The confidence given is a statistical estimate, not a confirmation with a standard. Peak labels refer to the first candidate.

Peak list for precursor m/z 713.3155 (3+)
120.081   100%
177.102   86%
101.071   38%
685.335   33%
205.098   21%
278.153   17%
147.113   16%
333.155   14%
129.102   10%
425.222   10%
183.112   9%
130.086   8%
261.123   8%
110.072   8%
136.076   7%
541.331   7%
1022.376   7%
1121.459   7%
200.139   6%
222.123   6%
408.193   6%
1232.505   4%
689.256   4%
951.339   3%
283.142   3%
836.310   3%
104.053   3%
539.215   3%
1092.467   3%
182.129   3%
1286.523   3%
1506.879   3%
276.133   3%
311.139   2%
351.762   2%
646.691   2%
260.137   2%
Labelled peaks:
immonium Q 101.071
immonium M 104.053
immonium H 110.072
immonium F 120.081
y1-H2O 129.102
y1-NH3 130.086
immonium Y 136.076
y1 147.113
a2 177.102
b2 205.098
y2-NH3 261.123
FQ internal 276.133
y2 278.153
YF-CO internal 283.142
YF internal 311.139
b3 333.155
y3-NH3 408.193
y3 425.222
YDPY internal 539.215
y5 685.335
y8 1092.467
Best match: GFQVADFSGHEYDPYFMK
Confidence in the match: high
Other possibilities: none close
PTMs: none; Protein: Protein DltD (dltD, P39578); Protein positions: 346-363; Neutral mass: 2136.925 Da

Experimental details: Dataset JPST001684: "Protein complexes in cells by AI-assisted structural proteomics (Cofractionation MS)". The sample was taken from Bacillus subtilis subsp. subtilis str. 168. The sample: strain: 168. Protease for the digest: trypsin. Recorded on Q Exactive.